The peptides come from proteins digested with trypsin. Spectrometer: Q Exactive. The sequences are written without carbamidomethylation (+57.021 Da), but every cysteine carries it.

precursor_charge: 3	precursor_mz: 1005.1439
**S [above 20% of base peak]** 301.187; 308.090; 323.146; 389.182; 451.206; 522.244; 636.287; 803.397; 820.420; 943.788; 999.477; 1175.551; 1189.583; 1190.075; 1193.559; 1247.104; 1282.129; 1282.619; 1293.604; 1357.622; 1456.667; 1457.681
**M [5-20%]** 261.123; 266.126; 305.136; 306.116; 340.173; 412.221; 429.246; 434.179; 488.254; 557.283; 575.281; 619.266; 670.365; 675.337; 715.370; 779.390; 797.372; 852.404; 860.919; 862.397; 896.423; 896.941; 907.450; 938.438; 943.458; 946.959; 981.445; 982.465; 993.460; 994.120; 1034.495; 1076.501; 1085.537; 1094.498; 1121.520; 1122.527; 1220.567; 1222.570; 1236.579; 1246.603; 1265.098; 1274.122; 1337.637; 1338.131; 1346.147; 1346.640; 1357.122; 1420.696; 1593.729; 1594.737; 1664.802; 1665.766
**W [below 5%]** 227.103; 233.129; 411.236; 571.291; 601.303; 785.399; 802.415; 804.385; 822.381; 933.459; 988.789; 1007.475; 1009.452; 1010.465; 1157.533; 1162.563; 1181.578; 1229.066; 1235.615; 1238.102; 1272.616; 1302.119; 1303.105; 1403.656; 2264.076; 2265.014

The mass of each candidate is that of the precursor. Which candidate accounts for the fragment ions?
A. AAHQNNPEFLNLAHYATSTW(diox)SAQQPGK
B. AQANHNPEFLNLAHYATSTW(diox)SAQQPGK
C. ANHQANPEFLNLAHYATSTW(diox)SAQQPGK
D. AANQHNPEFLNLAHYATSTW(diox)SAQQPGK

C: ANHQANPEFLNLAHYATSTW(diox)SAQQPGK. Count of matched b and y ions: 28 for A, 28 for B, 32 for C and 28 for D.

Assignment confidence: very likely, 90%
Marked peaks:
ion	m/z
y3	301.19
y21 2+ isotope	1190.08
y12	1293.60
b4	451.21
b3	323.15
b6	636.29
p-NH3 3+	999.48
b21 2+	1193.56
y25 3+ isotope	943.79
b5	522.24
b24 2+ isotope	1357.62
y21 2+	1189.58
y13 isotope	1457.68
y22 2+ isotope	1247.10
y23 2+	1282.13
y13	1456.67
y11	1222.57
y24-NH3 2+ isotope	1338.13
b10	1122.53
y24 2+ isotope	1346.64
b13	1420.70
y14 2+	797.37
y14 isotope	1594.74
b16 2+	896.42
b3-H2O	305.14
HQ internal	266.13
y4-NH3	412.22
b14 2+	779.39
y10	1121.52
y14	1593.73
b24 2+	1357.12
b4-NH3	434.18
y25 3+	943.46
b15 2+	860.92
b6-NH3	619.27
y7	715.37
b11	1236.58
y4	429.25
b17 2+	946.96
b8	862.40
y24-NH3 2+	1337.64
b12 2+	675.34
y9	1034.50
y24 2+	1346.15
y22 2+	1246.60
b22-NH3 2+	1220.57
b17-NH3 2+	938.44
b15-NH3 2+	852.40
b3-NH3	306.12
PE internal	227.10
y4-H2O	411.24
b13-NH3	1403.66
y20-NH3	2264.08
b9	1009.45
b22 2+	1229.07
y8	933.46
y22-NH3 2+	1238.10
PEFLN internal	601.30